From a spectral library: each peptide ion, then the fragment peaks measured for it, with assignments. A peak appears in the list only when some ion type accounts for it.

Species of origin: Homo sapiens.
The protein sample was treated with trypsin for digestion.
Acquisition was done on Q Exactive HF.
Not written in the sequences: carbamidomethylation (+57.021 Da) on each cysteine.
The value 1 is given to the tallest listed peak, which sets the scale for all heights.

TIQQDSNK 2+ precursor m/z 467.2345
mz 719.329 abund 1.000 y6
mz 129.103 abund 0.856 y1-18
mz 215.139 abund 0.823 b2
mz 147.113 abund 0.448 y1
mz 832.416 abund 0.325 y7
mz 463.220 abund 0.153 y4
Confidence: 95%

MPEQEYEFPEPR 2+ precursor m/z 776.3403
mz 272.172 abund 1.000 y2
mz 937.445 abund 0.715 y7
mz 1066.493 abund 0.606 y8
mz 645.337 abund 0.603 y5
mz 227.102 abund 0.589 PE internal
mz 498.268 abund 0.584 y4
mz 1323.578 abund 0.515 y10
mz 774.372 abund 0.435 y6
mz 1194.529 abund 0.433 y9
mz 710.818 abund 0.360 y11(2+)
mz 175.119 abund 0.349 y1
mz 358.140 abund 0.328 b3
mz 136.075 abund 0.278 imm(Y)
mz 1420.638 abund 0.273 y11
mz 199.107 abund 0.261 PE-28 internal
mz 355.159 abund 0.260 PEQ internal
mz 1177.520 abund 0.209 y9-17
mz 201.104 abund 0.175 a2
mz 484.199 abund 0.159 PEQE internal
mz 120.080 abund 0.148 imm(F)
mz 486.200 abund 0.143 b4
mz 615.238 abund 0.140 b5
Confidence: 99%

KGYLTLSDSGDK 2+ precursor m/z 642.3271
mz 129.102 abund 1.000 y1-18
mz 822.383 abund 0.378 y8
mz 186.124 abund 0.352 b2
mz 147.113 abund 0.282 y1
mz 406.192 abund 0.237 y4
mz 1155.545 abund 0.201 y11
mz 935.463 abund 0.199 y9
mz 721.331 abund 0.175 y7
mz 608.258 abund 0.147 y6
mz 878.473 abund 0.137 b8
mz 136.076 abund 0.128 imm(Y)
mz 633.812 abund 0.121 p-17(2+)
Confidence: 99%